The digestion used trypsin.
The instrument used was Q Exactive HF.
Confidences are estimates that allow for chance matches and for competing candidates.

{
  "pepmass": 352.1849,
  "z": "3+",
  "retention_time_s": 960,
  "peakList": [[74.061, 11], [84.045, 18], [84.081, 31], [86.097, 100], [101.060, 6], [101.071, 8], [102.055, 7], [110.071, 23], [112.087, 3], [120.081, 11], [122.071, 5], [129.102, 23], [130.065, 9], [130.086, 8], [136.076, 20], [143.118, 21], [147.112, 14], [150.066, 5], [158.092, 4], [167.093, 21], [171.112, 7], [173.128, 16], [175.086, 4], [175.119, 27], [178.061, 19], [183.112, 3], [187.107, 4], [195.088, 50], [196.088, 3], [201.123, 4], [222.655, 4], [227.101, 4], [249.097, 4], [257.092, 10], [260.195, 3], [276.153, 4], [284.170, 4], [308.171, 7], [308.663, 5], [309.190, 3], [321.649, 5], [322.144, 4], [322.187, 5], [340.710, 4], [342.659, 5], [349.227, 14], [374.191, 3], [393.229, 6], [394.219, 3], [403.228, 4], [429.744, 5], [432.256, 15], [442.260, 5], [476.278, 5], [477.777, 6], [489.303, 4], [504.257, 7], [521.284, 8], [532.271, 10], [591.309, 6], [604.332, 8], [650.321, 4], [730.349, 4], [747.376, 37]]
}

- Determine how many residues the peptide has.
  9 amino acid residues.

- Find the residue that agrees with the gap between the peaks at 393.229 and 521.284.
  Difference 128.055, in line with glutamine (Q) (residue mass 128.059).

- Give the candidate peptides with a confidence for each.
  {"IGHPEQAFR": "99%"}

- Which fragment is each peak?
  86.097 [immonium L/I], 747.376 [y6], 175.119 [y1], 110.071 [immonium H], 143.118 [a2], 84.045 [immonium E-H2O], 120.081 [immonium F], 101.071 [immonium Q], 521.284 [y4], 171.112 [b2], 102.055 [immonium E], 504.257 [y4-NH3], 308.171 [b3], 393.229 [y3], 322.187 [y2], 158.092 [y1-NH3], 650.321 [y5], 730.349 [y6-NH3], 374.191 [y6^2+], 112.087 [immonium R-NH3]

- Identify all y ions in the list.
  y1, y2, y3, y4, y5 and y6.